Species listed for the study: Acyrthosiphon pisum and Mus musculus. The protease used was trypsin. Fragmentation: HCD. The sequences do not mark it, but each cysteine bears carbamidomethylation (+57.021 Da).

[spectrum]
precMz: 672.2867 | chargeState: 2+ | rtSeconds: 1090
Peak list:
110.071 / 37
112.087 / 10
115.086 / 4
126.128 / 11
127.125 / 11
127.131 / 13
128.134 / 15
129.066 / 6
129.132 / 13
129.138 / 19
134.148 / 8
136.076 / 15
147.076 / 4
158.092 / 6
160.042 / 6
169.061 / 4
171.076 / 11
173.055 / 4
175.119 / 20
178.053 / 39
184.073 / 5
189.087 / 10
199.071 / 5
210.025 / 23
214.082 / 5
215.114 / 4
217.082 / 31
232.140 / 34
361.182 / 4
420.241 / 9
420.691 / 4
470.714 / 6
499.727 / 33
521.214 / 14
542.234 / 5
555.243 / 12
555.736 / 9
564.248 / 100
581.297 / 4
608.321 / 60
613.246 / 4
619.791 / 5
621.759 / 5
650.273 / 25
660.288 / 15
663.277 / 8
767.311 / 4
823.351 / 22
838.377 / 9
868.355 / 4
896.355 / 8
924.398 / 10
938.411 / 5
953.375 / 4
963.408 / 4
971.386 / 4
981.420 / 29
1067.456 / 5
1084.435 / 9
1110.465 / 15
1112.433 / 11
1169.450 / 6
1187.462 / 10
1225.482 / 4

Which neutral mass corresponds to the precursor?
From (m/z − 1.00728) × 2 we get 1342.559 Da.

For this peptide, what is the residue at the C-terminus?
R (arginine).

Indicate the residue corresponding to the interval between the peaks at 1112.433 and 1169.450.
The step is 57.017; glycine (G) has residue mass 57.021 and matches it.

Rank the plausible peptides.
  TDEGTYRCEGR	99%

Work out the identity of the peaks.
564.248 = y9(2+), 232.140 = y2, 499.727 = y8(2+), 217.082 = b2, 981.420 = y8-17, 823.351 = b7, 175.119 = y1, 136.076 = Y immonium, 1110.465 = y9-17, 660.288 = y5-17, 521.214 = y4, 555.243 = y9-18(2+), 1112.433 = b9, 189.087 = a2, 112.087 = R-17 immonium, 924.398 = y7-17, 555.736 = y9-17(2+), 1084.435 = a9, 663.277 = prec-18(2+), 158.092 = y1-17, 1169.450 = b10, 621.759 = y10(2+), 199.071 = b2-18, 1225.482 = y10-17, 215.114 = y2-17, 420.691 = y6(2+), 361.182 = y3, 613.246 = y10-17(2+)

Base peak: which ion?
m/z 564.248 is assigned as y9(2+), that is, the last 9 residues (EGTYRCEGR), charge 2+.

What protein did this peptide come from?
Neural cell adhesion molecule 1 (Ncam1, P13595, Mus musculus), residues 182 to 192.